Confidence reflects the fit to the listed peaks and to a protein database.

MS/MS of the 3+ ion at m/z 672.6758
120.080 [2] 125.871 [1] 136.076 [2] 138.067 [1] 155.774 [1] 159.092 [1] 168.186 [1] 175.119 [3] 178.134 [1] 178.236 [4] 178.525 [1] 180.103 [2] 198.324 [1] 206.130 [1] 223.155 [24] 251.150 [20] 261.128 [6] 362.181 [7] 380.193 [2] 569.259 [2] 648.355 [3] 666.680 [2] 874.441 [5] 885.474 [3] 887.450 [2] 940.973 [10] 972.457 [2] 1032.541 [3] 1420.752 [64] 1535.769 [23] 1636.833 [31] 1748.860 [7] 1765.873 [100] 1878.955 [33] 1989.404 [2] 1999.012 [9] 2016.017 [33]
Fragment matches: [(175.119, "y1"), (648.355, "y5"), (1420.752, "y12"), (1535.769, "y13"), (1636.833, "y14"), (1765.873, "y15"), (1878.955, "y16"), (251.150, "b2"), (380.193, "b3"), (1748.860, "y15-NH3"), (874.441, "y15-H2O++"), (362.181, "b3-H2O"), (223.155, "a2"), (666.680, "precursor-H2O+++"), (2016.017, "precursor"), (120.080, "imm(F)"), (136.076, "imm(Y)")]
Rank 1: HLETN[+0.9840]GLAMFPRPVYNR
Posterior probability: 0.25
Next best: HLETNGLAMFPRPVYN[+0.9840]R (0.15); something unlisted (0.60)
These differ only in where the modification sits.
Observed mass: 2015.006 Da

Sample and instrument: Species listed for the study: Spodoptera frugiperda and Trichoplusia ni. Experimental condition: strain: High Five; material: cells; extract: tryptic peptides, high pH reversed-phase prefractionated; method: MaxQuant Andromeda peak list, HCD FTMS. The proteins had been digested by trypsin. The software merged each recognised isotope cluster into one peak at charge 1.